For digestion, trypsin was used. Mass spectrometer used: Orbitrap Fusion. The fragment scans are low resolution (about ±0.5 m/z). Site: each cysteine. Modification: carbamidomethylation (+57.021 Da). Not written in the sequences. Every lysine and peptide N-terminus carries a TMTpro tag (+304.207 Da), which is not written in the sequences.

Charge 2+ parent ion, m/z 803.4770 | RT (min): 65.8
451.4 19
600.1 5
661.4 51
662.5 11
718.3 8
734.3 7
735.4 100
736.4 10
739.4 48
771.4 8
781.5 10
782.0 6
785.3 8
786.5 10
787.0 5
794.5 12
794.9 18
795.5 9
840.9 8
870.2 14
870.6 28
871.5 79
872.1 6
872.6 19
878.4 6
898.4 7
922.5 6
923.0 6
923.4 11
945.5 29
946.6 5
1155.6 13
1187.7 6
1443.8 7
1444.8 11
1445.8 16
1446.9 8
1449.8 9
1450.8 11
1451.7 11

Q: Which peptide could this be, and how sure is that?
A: NSNDPLPLK (secure)

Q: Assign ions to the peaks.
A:
451.4 y1+
661.4 y3+
871.5 y5+
1187.7 y8+
735.4 b4+
945.5 b6+
1155.6 b8+
718.3 b4-NH3+
794.5 parent-H2O++
662.5 y3+ iso1
736.4 b4+ iso1
946.6 b6+ iso1

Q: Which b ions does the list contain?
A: b4, b6 and b8.

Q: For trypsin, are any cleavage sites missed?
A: Zero missed sites.

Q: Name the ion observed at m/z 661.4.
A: The ion y3+ gives the peak at m/z 661.4; it corresponds to the last 3 residues (PLK), charge 1+.